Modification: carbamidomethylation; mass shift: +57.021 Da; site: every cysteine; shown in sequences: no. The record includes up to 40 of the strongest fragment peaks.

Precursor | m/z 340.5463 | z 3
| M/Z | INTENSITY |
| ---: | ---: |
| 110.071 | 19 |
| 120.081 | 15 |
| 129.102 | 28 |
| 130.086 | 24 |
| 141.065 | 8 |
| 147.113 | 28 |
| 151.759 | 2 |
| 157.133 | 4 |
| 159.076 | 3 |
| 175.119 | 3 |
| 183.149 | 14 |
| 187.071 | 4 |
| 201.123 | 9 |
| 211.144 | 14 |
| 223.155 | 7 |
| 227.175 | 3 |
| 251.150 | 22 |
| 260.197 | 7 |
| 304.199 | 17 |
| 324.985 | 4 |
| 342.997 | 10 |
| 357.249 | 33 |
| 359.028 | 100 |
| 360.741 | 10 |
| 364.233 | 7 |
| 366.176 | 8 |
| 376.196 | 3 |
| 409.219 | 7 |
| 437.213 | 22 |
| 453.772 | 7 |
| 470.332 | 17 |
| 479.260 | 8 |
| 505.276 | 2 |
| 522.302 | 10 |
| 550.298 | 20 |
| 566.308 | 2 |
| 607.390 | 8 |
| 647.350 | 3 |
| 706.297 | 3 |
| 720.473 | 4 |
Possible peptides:
  IADLHLPLK	50%
  IADLHLPIK	50%
Measured neutral mass: 1018.617 Da
Fragment annotation, taking the likeliest candidate: 110.071: immonium H, 129.102: y1-H2O, 130.086: y1-NH3, 147.113: y1, 157.133: a2, 260.197: y2, 304.199: y5++, 357.249: y3, 360.741: y6++, 364.233: internal LHL, 366.176: internal DLH, 437.213: internal ADLH, 453.772: y8++, 470.332: y4, 479.260: internal DLHL, 522.302: a5, 550.298: b5, 607.390: y5, 720.473: y6

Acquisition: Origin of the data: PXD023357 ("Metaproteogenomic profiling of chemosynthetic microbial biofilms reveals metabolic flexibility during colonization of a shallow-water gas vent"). The digest was prepared with trypsin.